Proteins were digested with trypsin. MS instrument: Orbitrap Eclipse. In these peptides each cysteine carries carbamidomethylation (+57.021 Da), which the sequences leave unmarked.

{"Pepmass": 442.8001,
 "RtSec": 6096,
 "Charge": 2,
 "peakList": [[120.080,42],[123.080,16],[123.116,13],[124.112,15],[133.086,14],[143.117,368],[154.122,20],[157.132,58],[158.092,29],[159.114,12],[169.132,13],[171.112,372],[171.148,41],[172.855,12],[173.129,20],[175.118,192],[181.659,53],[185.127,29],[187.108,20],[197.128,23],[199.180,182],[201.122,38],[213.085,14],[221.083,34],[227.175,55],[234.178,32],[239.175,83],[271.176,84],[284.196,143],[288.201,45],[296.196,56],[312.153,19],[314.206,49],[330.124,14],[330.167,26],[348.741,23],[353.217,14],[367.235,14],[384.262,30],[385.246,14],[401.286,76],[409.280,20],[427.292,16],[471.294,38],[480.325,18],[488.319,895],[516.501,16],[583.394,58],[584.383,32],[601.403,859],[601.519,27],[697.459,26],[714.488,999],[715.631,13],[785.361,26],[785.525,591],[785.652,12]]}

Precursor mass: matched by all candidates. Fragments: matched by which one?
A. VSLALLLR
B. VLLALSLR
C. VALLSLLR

Candidate C: VALLSLLR.

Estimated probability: 0.99
Annotation: 714.488 -> y_6 | 488.319 -> y_4 | 601.403 -> y_5 | 785.525 -> y_7 | 171.112 -> b_2 | 143.117 -> a_2 | 175.118 -> y_1 | 199.180 -> internal LL-CO | 284.196 -> b_3 | 271.176 -> y_2-NH3 | 401.286 -> y_3 | 157.132 -> internal AL-CO | 583.394 -> y_5-H2O | 296.196 -> internal LLS-H2O | 227.175 -> internal LL | 314.206 -> internal LLS | 288.201 -> y_2 | 201.122 -> internal LS | 471.294 -> y_4-NH3 | 584.383 -> y_5-NH3 | 384.262 -> y_3-NH3 | 158.092 -> y_1-NH3 | 185.127 -> internal AL | 697.459 -> y_6-NH3 | 348.741 -> y_6-H2O++ | 173.129 -> internal LS-CO | 427.292 -> internal LLSL | 385.246 -> internal ALLS